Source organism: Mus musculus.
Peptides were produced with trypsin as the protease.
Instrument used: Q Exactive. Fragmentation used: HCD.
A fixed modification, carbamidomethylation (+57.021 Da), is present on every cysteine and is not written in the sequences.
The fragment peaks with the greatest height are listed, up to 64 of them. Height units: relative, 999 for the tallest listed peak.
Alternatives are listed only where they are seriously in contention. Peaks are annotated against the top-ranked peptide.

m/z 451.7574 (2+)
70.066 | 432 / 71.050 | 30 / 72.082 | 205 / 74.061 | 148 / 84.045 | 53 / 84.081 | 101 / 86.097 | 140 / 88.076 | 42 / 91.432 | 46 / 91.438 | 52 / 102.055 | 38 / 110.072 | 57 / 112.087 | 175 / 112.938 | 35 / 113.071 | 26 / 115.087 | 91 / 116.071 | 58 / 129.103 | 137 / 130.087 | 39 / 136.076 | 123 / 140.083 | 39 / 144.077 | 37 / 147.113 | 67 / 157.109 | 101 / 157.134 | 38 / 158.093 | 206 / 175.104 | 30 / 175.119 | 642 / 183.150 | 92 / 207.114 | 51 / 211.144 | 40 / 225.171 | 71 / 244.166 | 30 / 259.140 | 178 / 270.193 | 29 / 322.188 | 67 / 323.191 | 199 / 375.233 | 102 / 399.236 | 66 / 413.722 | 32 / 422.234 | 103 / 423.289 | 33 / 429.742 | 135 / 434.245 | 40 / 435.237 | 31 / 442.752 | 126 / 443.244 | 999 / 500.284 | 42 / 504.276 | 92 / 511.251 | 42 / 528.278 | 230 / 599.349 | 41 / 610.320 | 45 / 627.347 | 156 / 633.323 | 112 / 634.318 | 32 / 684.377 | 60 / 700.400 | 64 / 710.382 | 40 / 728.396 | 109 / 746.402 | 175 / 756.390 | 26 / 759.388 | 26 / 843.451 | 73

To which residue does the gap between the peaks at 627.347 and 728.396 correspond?
Gap: 101.049 | Match: threonine (T) | Residue mass: 101.048

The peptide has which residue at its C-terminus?
It is arginine (R).

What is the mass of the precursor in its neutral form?
901.500 Da, calculated as (m/z − 1.00728) × 2.

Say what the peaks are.
175.119 → y1
375.233 → y3
504.276 → y4
633.323 → y5
746.402 → y6
270.193 → b2
399.236 → b3
528.278 → b4
627.347 → b5
728.396 → b6
157.109 → y1-H2O
158.093 → y1-NH3
259.140 → y2-NH3
511.251 → b4-NH3
610.320 → b5-NH3
710.382 → b6-H2O
500.284 → a4
599.349 → a5
700.400 → a6
442.752 → parent-H2O(2+)
443.244 → parent-NH3(2+)
72.082 → imm. V
74.061 → imm. T
84.045 → imm. E-H2O
86.097 → imm. L/I
102.055 → imm. E
112.087 → imm. R-NH3

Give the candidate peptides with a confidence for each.
RLEEVTR [99%]